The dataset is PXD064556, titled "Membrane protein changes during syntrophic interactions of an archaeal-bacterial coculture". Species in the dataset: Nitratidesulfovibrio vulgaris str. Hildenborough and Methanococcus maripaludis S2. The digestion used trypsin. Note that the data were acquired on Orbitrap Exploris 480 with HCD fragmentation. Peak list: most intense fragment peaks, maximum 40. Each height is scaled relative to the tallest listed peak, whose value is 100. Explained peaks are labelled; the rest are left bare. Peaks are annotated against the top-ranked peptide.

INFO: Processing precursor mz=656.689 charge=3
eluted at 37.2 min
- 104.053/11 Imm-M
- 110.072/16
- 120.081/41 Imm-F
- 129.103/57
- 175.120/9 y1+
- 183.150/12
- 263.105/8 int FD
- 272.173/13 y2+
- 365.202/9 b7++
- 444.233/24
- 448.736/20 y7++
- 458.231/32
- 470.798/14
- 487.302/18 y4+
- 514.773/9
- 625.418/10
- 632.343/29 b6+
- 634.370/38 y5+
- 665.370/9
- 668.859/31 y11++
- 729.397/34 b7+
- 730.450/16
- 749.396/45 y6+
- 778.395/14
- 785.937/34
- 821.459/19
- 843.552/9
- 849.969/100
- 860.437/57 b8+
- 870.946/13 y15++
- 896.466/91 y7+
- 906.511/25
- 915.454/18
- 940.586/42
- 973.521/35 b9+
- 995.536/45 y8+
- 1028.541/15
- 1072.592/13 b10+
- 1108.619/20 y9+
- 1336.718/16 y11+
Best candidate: KVAFADPMLVFDFSKPR (almost certain, 99%)
Mods: none
Calculated mass: 1967.0339 Da
Share of listed intensity explained: 56%
Backbone bonds with an ion: 11 of 16
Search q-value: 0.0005
Protein's organism: Methanococcus maripaludis
Cleavage: one end was not made by the enzyme